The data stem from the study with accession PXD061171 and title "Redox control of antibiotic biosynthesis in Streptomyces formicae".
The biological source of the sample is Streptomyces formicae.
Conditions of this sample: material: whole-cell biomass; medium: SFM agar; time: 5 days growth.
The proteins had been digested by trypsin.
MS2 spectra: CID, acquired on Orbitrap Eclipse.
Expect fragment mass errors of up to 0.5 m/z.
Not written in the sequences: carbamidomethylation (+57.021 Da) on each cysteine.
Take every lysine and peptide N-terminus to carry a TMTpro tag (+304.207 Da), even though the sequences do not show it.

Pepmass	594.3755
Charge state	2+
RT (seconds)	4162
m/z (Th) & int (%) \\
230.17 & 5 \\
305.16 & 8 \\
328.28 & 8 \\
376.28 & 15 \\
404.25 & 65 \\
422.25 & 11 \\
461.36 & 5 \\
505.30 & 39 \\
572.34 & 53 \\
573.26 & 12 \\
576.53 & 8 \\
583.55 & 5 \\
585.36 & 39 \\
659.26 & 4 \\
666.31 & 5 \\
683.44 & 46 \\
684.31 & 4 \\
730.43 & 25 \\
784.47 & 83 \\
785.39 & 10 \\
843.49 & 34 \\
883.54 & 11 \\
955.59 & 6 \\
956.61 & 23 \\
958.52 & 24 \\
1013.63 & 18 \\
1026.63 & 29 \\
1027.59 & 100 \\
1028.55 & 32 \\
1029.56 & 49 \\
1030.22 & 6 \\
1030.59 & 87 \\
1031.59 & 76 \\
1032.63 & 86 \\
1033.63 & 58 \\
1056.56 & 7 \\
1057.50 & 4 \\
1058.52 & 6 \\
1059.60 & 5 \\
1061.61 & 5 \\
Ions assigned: 683.44 (y_7+), 784.47 (y_8+), 404.25 (b_1+), 505.30 (b_2+), 659.26 (b_4+), 730.43 (b_5+), 843.49 (b_6+), 956.61 (b_7+), 1013.63 (b_8+), 328.28 (y_3-NH3+), 666.31 (y_7-NH3+), 376.28 (a_1+), 585.36 (precursor-H2O++), 684.31 (y_7+ M+1), 785.39 (y_8+ M+1)
Top hit: VTPGALLGR
Estimated probability: 99%
Other contenders: -
Elemental formula: C47[13C]7H95N13[15N]2O14; Calculated monoisotopic mass: 1186.7358 Da; Bond coverage: 7 of 8; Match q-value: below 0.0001; From protein: 3-phosphoshikimate 1-carboxyvinyltransferase (aroA, A0A291QFR3); Residues: 242-250; Organism: Streptomyces formicae; Residues the ladder does not order: P3-G4